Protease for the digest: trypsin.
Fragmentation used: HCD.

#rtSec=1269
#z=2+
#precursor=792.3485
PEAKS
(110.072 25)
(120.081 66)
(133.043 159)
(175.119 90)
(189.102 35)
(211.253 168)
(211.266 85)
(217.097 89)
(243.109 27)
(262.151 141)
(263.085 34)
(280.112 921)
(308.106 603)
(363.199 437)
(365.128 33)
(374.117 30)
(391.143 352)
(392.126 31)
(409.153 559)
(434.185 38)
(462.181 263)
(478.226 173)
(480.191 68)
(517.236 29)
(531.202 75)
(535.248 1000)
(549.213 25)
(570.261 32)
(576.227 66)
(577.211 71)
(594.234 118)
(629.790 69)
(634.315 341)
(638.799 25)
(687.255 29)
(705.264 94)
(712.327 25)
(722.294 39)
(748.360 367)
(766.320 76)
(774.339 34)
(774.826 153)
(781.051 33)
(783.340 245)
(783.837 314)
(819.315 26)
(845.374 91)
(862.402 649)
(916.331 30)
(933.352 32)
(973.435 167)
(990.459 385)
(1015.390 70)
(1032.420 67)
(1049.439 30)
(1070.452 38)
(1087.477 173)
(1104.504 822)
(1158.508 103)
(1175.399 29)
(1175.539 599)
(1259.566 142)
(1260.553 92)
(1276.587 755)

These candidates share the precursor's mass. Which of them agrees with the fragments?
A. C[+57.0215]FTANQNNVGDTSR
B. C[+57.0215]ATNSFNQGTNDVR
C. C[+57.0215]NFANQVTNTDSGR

Final answer: A, C[+57.0215]FTANQNNVGDTSR. Matches (b and y ions) = 20 for A, 2 for B and 4 for C.

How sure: almost certain, 99%
Annotation:
175.119,y(1)+
262.151,y(2)+
363.199,y(3)+
478.226,y(4)+
535.248,y(5)+
634.315,y(6)+
748.360,y(7)+
862.402,y(8)+
990.459,y(9)+
1104.504,y(10)+
1175.539,y(11)+
1276.587,y(12)+
638.799,y(12)++
712.327,y(13)++
308.106,b(2)+
409.153,b(3)+
480.191,b(4)+
594.234,b(5)+
722.294,b(6)+
1049.439,b(9)+
517.236,y(5)-H2O+
845.374,y(8)-NH3+
973.435,y(9)-NH3+
1087.477,y(10)-NH3+
1158.508,y(11)-NH3+
1259.566,y(12)-NH3+
629.790,y(12)-H2O++
391.143,b(3)-H2O+
462.181,b(4)-H2O+
576.227,b(5)-H2O+
577.211,b(5)-NH3+
705.264,b(6)-NH3+
819.315,b(7)-NH3+
933.352,b(8)-NH3+
1032.420,b(9)-NH3+
133.043,a(1)+
280.112,a(2)+
783.340,prec-H2O++
783.837,prec-NH3++
243.109,internal NQ
120.081,immonium F